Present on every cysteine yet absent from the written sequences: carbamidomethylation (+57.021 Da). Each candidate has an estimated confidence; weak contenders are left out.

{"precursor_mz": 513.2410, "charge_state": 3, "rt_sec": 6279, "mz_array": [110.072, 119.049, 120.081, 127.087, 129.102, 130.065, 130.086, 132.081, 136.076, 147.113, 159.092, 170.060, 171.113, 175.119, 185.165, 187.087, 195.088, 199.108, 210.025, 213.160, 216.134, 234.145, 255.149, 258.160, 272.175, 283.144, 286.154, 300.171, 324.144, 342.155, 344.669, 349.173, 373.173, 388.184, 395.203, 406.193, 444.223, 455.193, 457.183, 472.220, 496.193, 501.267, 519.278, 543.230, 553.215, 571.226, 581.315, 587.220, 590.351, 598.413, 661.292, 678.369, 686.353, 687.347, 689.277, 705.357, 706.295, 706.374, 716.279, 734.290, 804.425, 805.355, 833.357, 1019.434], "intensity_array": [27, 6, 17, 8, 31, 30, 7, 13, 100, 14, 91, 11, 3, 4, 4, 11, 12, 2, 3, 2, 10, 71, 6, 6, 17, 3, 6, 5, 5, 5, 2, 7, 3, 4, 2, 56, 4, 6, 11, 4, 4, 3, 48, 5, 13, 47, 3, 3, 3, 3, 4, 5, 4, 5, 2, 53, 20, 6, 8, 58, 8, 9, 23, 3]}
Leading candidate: HGFDGGYVWLGDSK
Assignment confidence: confident, 99%
Other candidates: nothing close
Elemental formula: C71H96N18O21; Theoretical neutral mass: 1536.6997 Da; Mass error: +0.9 ppm; Order not fixed by the main ion series: H1-G2
Fragment assignments: 136.08 immonium Y, 159.09 immonium W, 234.15 y2, 734.29 b7, 406.19 y4, 705.36 y6, 519.28 y5, 571.23 b6, 129.10 y1-18, 110.07 immonium H, 833.36 b8, 706.30 a7, 272.18 internal WL-28, 120.08 immonium F, 147.11 y1, 553.22 b6-18, 195.09 b2, 457.18 b4, 216.13 y2-18, 804.43 y7, 716.28 b7-18, 349.17 y3, 130.09 y1-17, 258.16 internal VW-28, 286.15 internal VW, 300.17 internal WL, 687.35 y6-18, 342.16 b3, 543.23 a6, 324.14 b3-18, 388.18 y4-18, 472.22 internal WLGD, 496.19 b5-18, 1019.43 b9, 501.27 y5-18, 373.17 internal LGDS, 171.11 internal LG, 344.67 y6-17(2+)

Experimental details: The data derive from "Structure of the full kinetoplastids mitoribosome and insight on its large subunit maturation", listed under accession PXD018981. Species in the dataset: Leishmania tarentolae and Trypanosoma cruzi cruzi. Proteolysis: trypsin. Measured on Q Exactive (HCD).